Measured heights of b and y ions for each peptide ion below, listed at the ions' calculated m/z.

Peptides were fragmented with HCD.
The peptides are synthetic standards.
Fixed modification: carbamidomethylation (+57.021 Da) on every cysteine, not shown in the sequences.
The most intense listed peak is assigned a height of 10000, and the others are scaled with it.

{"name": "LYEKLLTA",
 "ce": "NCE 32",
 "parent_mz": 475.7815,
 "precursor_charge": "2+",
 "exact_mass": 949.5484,
 "data": [[191.103, 8701, "y2"], [277.155, 3999, "b2"], [304.187, 500, "y3"], [406.197, 1300, "b3"], [417.271, 900, "y4"], [534.292, 7402, "b4"], [545.366, 3799, "y5"], [647.376, 8101, "b5"], [674.408, 10000, "y6"], [760.460, 2200, "b6"], [837.472, 4800, "y7"], [861.508, 500, "b7"]]}

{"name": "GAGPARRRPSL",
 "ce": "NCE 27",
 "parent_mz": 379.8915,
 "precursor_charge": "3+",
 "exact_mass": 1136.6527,
 "data": [[129.066, 2942, "b2"], [411.744, 1177, "b8^2"], [476.794, 1177, "y8^2"], [505.304, 10000, "y9^2"], [540.823, 1177, "y10^2"]]}

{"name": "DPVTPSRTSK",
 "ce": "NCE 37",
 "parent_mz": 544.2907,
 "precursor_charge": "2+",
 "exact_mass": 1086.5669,
 "data": [[147.113, 6299, "y1"], [213.087, 4299, "b2"], [234.145, 1100, "y2"], [312.155, 2000, "b3"], [338.193, 1100, "y6^2"], [413.203, 800, "b4"], [486.777, 1200, "y9^2"], [675.378, 10000, "y6"], [776.426, 7900, "y7"], [875.495, 2400, "y8"]]}

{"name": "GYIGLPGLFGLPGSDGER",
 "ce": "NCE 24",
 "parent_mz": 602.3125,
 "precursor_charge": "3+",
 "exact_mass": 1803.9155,
 "data": [[175.119, 200, "y1"], [221.092, 1600, "b2"], [334.176, 700, "b3"], [359.162, 4600, "y7^2"], [361.183, 600, "y3"], [391.198, 1500, "b4"], [504.282, 1400, "b5"], [620.263, 400, "y6"], [651.328, 7500, "y13^2"], [707.870, 600, "y14^2"], [717.316, 10000, "y7"], [736.381, 400, "y15^2"], [771.440, 600, "b8"], [792.923, 400, "y16^2"], [830.400, 300, "y8"], [887.422, 1300, "y9"], [918.508, 300, "b9"], [975.530, 2100, "b10"], [1034.490, 600, "y10"], [1088.614, 700, "b11"]]}

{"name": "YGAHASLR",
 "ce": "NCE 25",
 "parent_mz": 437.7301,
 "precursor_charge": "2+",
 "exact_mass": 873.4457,
 "data": [[175.119, 900, "y1"], [221.092, 2500, "b2"], [288.203, 300, "y2"], [292.129, 700, "b3"], [292.169, 10000, "y5^2"], [327.688, 4500, "y6^2"], [356.198, 8198, "y7^2"], [375.235, 2200, "y3"], [429.188, 1500, "b4"], [446.272, 7202, "y4"], [500.225, 900, "b5"], [583.331, 3301, "y5"], [587.257, 200, "b6"], [654.368, 1400, "y6"], [700.341, 300, "b7"], [711.390, 2100, "y7"]]}

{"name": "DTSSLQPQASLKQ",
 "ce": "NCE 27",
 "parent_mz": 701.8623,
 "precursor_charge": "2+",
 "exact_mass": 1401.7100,
 "data": [[147.076, 800, "y1"], [217.082, 800, "b2"], [275.171, 1500, "y2"], [304.114, 100, "b3"], [386.222, 200, "y7^2"], [388.255, 400, "y3"], [391.146, 700, "b4"], [475.287, 1100, "y4"], [504.230, 1200, "b5"], [546.325, 800, "y5"], [593.825, 300, "y11^2"], [632.289, 1200, "b6"], [674.383, 200, "y6"], [771.436, 10000, "y7"], [899.495, 1700, "y8"], [928.437, 300, "b9"], [1012.579, 800, "y9"], [1015.469, 100, "b10"], [1099.611, 600, "y10"], [1128.553, 100, "b11"], [1186.643, 500, "y11"]]}

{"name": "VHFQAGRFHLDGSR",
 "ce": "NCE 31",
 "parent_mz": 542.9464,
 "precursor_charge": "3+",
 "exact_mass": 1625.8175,
 "data": [[175.119, 300, "y1"], [237.135, 3701, "b2"], [319.172, 1700, "y3"], [384.203, 700, "b3"], [434.199, 200, "y4"], [522.770, 400, "y9^2"], [540.778, 100, "b9^2"], [547.283, 200, "y5"], [558.289, 900, "y10^2"], [622.318, 2500, "y11^2"], [654.833, 100, "b11^2"], [684.342, 100, "y6"], [695.852, 10000, "y12^2"], [764.382, 300, "y13^2"]]}

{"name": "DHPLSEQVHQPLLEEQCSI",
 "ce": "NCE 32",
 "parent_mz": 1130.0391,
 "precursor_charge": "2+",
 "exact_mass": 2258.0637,
 "data": [[110.071, 400, "immonium H"], [219.134, 600, "y2"], [253.093, 10000, "b2"], [350.146, 900, "b3"], [379.165, 1600, "y3"], [463.230, 1000, "b4"], [507.223, 600, "y4"], [550.262, 300, "b5"], [586.278, 500, "b10^2"], [634.805, 200, "b11^2"], [636.266, 200, "y5"], [679.305, 400, "b6"], [691.347, 700, "b12^2"], [747.889, 500, "b13^2"], [765.308, 200, "y6"], [807.363, 1100, "b7"], [812.410, 700, "b14^2"], [876.931, 600, "b15^2"], [906.432, 1200, "b8"], [940.961, 600, "b16^2"], [1003.996, 200, "y17^2"], [1020.976, 200, "b17^2"], [1043.490, 1100, "b9"], [1072.526, 100, "y18^2"], [1088.529, 1200, "y9"], [1171.549, 1801, "b10"], [1216.588, 100, "y10"], [1353.647, 300, "y11"]]}

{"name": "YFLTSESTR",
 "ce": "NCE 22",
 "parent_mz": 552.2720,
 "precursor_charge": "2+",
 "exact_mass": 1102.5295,
 "data": [[276.167, 100, "y2"], [311.139, 9399, "b2"], [363.199, 500, "y3"], [397.206, 800, "y7^2"], [424.223, 1899, "b3"], [470.740, 400, "y8^2"], [492.241, 700, "y4"], [525.271, 800, "b4"], [579.273, 2900, "y5"], [680.321, 6499, "y6"], [793.405, 10000, "y7"], [940.473, 800, "y8"]]}

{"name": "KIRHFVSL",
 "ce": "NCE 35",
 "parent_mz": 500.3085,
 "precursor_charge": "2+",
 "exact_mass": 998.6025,
 "data": [[110.071, 400, "immonium H"], [132.102, 2000, "y1"], [219.134, 5698, "y2"], [242.186, 200, "b2"], [268.177, 700, "b4^2"], [318.202, 400, "y3"], [341.711, 6802, "b5^2"], [391.245, 10000, "b6^2"], [398.287, 1000, "b3"], [434.761, 3701, "b7^2"], [535.346, 1899, "b4"], [602.330, 300, "y5"], [682.415, 3301, "b5"], [758.431, 1700, "y6"], [781.483, 2900, "b6"], [868.515, 400, "b7"], [871.515, 1400, "y7"]]}

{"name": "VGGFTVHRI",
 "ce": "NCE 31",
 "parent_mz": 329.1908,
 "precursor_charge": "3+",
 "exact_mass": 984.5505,
 "data": [[157.097, 500, "b2"], [213.135, 1100, "y3^2"], [214.119, 200, "b3"], [262.669, 1000, "y4^2"], [288.203, 2400, "y2"], [313.193, 1801, "y5^2"], [349.685, 400, "b7^2"], [386.727, 1100, "y6^2"], [415.238, 600, "y7^2"], [425.262, 10000, "y3"], [443.748, 800, "y8^2"], [524.330, 6499, "y4"], [625.378, 7900, "y5"], [772.446, 600, "y6"]]}

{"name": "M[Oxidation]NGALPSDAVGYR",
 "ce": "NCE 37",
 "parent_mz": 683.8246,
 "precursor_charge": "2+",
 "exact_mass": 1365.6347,
 "data": [[175.119, 800, "y1"], [262.086, 2800, "b2"], [319.107, 2900, "b3"], [338.182, 200, "y2"], [390.144, 2100, "b4"], [395.204, 700, "y3"], [432.714, 400, "y8^2"], [494.272, 300, "y4"], [565.309, 3201, "y5"], [680.336, 500, "y6"], [767.368, 700, "y7"], [864.421, 10000, "y8"], [977.505, 2000, "y9"], [1048.542, 900, "y10"], [1105.564, 1300, "y11"], [1219.607, 300, "y12"]]}

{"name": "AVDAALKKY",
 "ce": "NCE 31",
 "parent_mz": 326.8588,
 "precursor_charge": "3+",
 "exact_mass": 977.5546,
 "data": [[171.113, 2800, "b2"], [182.081, 3000, "y1"], [276.181, 800, "y4^2"], [286.140, 2200, "b3"], [310.176, 10000, "y2"], [311.700, 3899, "y5^2"], [347.218, 4900, "y6^2"], [357.177, 900, "b4"], [404.732, 4299, "y7^2"], [438.271, 5898, "y3"], [454.266, 700, "y8^2"], [551.355, 3999, "y4"], [622.392, 5898, "y5"], [693.429, 2900, "y6"], [808.456, 3000, "y7"]]}

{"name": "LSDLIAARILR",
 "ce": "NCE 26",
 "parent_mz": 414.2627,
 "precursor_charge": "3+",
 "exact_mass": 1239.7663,
 "data": [[175.119, 400, "y1"], [201.123, 600, "b2"], [316.150, 300, "b3"], [350.235, 300, "y6^2"], [406.777, 700, "y7^2"], [463.319, 2100, "y8^2"], [520.832, 5298, "y9^2"], [564.348, 10000, "y10^2"], [953.578, 100, "b9"]]}